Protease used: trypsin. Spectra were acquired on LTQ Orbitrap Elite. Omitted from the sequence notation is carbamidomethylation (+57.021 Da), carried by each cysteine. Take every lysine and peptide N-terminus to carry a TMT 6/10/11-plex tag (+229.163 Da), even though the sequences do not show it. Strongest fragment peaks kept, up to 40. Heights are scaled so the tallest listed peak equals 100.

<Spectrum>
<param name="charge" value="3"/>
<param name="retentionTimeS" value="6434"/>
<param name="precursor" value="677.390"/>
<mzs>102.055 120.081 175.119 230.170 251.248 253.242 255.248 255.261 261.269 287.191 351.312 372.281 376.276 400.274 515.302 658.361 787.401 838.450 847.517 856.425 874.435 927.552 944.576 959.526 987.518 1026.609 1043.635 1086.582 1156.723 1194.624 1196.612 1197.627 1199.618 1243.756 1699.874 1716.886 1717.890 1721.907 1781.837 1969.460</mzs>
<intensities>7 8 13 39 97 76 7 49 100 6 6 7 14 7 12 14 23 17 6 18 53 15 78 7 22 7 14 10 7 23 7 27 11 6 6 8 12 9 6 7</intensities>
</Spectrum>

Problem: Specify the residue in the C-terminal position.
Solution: Arginine, i.e. R.

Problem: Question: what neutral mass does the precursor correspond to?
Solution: Take the m/z, subtract 1.00728, multiply what remains by 3, and you get 2029.148 Da.

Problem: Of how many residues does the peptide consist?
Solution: 14 residues.

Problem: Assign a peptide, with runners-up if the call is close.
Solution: GIEEESIVPSEVKR, probability 99%

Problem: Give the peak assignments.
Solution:
| m/z | ion |
|---|---|
| 175.119 | y1 |
| 847.517 | y5 |
| 944.576 | y6 |
| 1043.635 | y7 |
| 1156.723 | y8 |
| 1243.756 | y9 |
| 287.191 | b1 |
| 400.274 | b2 |
| 658.361 | b4 |
| 787.401 | b5 |
| 874.435 | b6 |
| 987.518 | b7 |
| 1086.582 | b8 |
| 927.552 | y6-NH3 |
| 1026.609 | y7-NH3 |
| 856.425 | b6-H2O |
| 372.281 | a2 |
| 959.526 | a7 |
| 102.055 | E immonium |
| 230.170 | intact tag |

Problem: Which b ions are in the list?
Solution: b1, b2, b4, b5, b6, b7 and b8.

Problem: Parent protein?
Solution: PDZ domain-containing protein (MGAL_10B048500, A0A8B6EFB2), residues 1525 to 1538.

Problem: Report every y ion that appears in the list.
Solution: y1, y5, y6, y7, y8 and y9.